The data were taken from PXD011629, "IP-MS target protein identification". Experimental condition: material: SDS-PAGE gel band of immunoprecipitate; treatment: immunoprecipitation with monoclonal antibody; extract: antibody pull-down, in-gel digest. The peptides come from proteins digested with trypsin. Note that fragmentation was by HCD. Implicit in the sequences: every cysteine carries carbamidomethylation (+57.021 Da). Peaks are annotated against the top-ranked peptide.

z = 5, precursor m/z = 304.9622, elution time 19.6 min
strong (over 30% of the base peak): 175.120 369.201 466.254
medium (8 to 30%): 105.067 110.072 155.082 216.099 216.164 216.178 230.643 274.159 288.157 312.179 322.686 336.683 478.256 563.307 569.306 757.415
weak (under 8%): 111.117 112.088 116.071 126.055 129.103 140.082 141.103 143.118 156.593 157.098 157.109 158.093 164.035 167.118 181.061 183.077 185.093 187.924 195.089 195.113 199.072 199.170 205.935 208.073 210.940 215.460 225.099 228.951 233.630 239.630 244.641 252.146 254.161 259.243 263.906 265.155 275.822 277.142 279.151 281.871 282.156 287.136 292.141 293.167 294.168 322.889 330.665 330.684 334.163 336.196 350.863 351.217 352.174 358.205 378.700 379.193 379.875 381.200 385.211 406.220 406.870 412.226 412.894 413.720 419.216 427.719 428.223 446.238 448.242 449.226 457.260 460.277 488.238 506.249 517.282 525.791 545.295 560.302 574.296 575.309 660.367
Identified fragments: 110.07 (immonium H); 112.09 (immonium R-NH3); 155.08 (int PG); 156.59 (y2++); 157.10 (int PS-CO); 157.11 (y1-H2O); 158.09 (y1-NH3); 167.12 (int PP-CO); 175.12 (y1); 185.09 (int PS); 195.09 (int GH); 195.11 (int PP); 199.07 (b2-NH3); 216.10 (b2); 225.10 (int SH); 233.63 (y4++); 254.16 (int RP); 282.16 (y5++); 287.14 (b3); 292.14 (int PGH); 294.17 (y2-H2O); 312.18 (y2); 330.68 (y6++); 350.86 (y9+++); 351.22 (int RPP); 352.17 (y3-NH3); 369.20 (y3); 379.88 (y10+++); 381.20 (int SHR); 412.23 (y11+++); 446.24 (int PPPPG); 448.24 (y4-H2O); 449.23 (y4-NH3); 457.26 (y8++); 466.25 (y4); 478.26 (int PSHR); 517.28 (y9-NH3++); 525.79 (y9++); 560.30 (y10-H2O++); 563.31 (y5); 569.31 (y10++); 575.31 (int PSHRP); 757.42 (y7)
Putative IDs:
  SQAPSHRPPPPGHR | 0.99
PTMs: none
Chemical formula: C65H101N25O18
Calculated mass: 1519.7756 Da
Mass error: -0.7 ppm
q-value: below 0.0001
From protein: T-cell surface antigen CD2 (CD2, P06729)
Species: Homo sapiens
Neutral mass: 1519.775 Da
Order taken from the database: S1-Q2